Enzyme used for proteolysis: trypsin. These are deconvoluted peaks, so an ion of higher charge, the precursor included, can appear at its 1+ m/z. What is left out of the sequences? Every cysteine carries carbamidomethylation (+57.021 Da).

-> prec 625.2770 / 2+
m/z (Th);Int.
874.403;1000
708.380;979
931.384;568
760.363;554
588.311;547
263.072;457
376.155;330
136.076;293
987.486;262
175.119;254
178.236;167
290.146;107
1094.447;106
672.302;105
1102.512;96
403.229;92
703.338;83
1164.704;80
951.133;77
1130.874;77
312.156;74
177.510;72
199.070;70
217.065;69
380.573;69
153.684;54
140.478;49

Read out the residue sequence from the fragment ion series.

The precursor ion (m/z 625.2770, charge 2+) has a neutral mass of 1248.539 Da.

Beginning at water plus a proton (19.018), read the y ions from the C-terminus:
y1 175.119: +156.101 = R
y2 290.146: +115.027 = D
y3 403.229: +113.083 = L/I
y5 588.311: +185.082 = a gap that may be A + N, or G + Q (this step gives no order)
y6 703.338: +115.027 = D
y7 760.363: +57.025 = G
y8 874.403: +114.040 = N
y9 987.486: +113.083 = L/I
y10 1102.512: +115.026 = D
From the last y ion to the whole peptide (MH+): 147.03 = M(+15.99)

b-ion series, N-terminus onward, starting at 1.007 (a proton):
b2 263.072: +262.065 = a gap that may be D + M(+15.99), or M + M (this step gives no order)
b3 376.155: +113.083 = L/I

These singly charged ions give only part of the sequence: M(ox)DLNGD[gap 185.082]LDR. Any L could be I.

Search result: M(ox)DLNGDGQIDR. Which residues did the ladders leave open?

Gap 185.082 -> GQ (185.080)
Total: 1248.540 Da calculated, 1248.539 Da from the precursor.

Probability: 99%
Annotated peaks: y_1 at 175.119; y_2 at 290.146; y_3 at 403.229; y_5 at 588.311; y_6 at 703.338; y_7 at 760.363; y_8 at 874.403; y_9 at 987.486; y_10 at 1102.512; b_2 at 263.072; b_3 at 376.155; b_2-CH4SO at 199.070; b_3-CH4SO at 312.156